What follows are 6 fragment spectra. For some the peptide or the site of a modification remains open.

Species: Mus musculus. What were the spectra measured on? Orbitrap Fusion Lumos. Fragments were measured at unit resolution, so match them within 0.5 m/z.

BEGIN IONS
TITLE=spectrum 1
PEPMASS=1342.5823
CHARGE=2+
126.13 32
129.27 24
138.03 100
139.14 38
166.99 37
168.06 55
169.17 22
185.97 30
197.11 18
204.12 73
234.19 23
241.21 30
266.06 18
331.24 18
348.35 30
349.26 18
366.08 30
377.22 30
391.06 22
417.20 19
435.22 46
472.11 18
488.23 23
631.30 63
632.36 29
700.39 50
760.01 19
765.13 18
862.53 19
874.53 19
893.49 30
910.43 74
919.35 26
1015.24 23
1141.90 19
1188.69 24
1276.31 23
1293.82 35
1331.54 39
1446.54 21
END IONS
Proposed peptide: none found

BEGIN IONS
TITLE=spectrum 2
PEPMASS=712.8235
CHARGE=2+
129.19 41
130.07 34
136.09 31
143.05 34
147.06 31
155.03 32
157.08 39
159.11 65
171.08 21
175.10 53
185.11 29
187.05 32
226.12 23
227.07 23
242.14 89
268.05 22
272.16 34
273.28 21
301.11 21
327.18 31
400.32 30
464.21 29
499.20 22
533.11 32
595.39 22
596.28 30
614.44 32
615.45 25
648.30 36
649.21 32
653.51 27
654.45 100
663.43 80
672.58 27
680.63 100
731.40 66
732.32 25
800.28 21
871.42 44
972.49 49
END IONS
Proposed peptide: SPGLTAS(+79.97)PTSSPSR
Certainty: probable
Ion assignments: 242.14 (b(3)) | 663.43 (prec-H3PO4(2+)) | 731.40 (y(7)) | 175.10 (y(1)) | 972.49 (y(10)-H3PO4) | 871.42 (y(9)-H3PO4) | 157.08 (a(2)) | 533.11 (y(5)) | 596.28 (b(7)-H3PO4) | 185.11 (b(2)) | 732.32 (y(7) M+1) | 499.20 (a(6)) | 800.28 (y(8)-H3PO4)

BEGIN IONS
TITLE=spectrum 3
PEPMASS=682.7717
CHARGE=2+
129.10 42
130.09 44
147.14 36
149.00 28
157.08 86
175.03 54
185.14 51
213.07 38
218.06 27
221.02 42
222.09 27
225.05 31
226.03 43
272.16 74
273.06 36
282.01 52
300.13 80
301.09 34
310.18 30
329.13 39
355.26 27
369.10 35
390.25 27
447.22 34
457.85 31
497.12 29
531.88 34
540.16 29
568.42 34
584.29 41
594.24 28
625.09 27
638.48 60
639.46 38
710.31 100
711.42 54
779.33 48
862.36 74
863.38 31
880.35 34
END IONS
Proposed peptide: SPDSTS(+79.97)PSYSTR
Certainty: probable
Ion assignments: 710.31 (y(6)) | 157.08 (a(2) or y(1)-H2O) | 300.13 (b(3)) | 272.16 (a(3)) | 175.03 (y(1)) | 711.42 (y(6) M+1) | 282.01 (b(3)-H2O) | 185.14 (b(2)) | 779.33 (y(7)-H3PO4) | 369.10 (b(4)-H2O) | 880.35 (y(8)-H3PO4) | 390.25 (y(7)-H3PO4(2+))

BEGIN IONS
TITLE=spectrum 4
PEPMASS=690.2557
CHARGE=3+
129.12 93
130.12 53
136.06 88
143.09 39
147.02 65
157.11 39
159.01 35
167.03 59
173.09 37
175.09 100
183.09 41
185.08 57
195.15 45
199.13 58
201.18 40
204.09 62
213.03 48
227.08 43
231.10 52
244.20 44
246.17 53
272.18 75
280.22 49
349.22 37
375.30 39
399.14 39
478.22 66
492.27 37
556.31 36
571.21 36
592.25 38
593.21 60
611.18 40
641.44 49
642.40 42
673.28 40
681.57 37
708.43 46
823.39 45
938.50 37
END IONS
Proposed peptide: no peptide assigned

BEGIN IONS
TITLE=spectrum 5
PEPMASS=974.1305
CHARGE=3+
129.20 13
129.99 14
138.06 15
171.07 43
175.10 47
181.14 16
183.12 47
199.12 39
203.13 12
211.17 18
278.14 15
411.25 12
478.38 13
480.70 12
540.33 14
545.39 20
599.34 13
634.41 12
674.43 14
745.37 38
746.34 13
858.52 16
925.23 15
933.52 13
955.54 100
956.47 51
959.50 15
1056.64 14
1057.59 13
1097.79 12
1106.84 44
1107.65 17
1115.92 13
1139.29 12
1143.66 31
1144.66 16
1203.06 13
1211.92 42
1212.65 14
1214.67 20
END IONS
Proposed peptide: unidentified

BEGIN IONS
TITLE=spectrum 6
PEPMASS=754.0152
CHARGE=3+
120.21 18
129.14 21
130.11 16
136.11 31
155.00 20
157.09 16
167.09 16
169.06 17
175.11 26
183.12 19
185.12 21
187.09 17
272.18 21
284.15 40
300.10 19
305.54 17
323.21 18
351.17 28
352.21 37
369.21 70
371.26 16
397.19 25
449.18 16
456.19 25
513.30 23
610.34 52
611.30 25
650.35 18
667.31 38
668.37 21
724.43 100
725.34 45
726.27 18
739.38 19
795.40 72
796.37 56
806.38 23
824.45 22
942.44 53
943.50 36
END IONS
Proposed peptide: IS(+79.97)PAPSDSSPGELFAGGPGSPPR
Certainty: probable
Lower-ranked matches: ISPAPSDSS(+79.97)PGELFAGGPGSPPR (unlikely)
Ion assignments for the first candidate: 724.43 (y(8)) | 795.40 (y(9)) | 369.21 (y(3)) | 942.44 (y(10)) | 610.34 (y(6)) | 725.34 (y(8) M+1) | 667.31 (y(7)) | 352.21 (y(3)-NH3) | 943.50 (y(10) M+1) | 351.17 (b(4)-H3PO4 or y(3)-H2O) | 175.11 (y(1)) | 456.19 (y(4)) | 611.30 (y(6) M+1) | 513.30 (y(5)) | 824.45 (b(9)-H3PO4) | 272.18 (y(2)) | 185.12 (y(3)(2+)) | 668.37 (y(7) M+1) | 183.12 (b(2)-H3PO4) | 650.35 (b(7)-H3PO4 or y(7)-NH3) | 120.21 (Imm-F) | 449.18 (b(4)) | 157.09 (y(1)-H2O)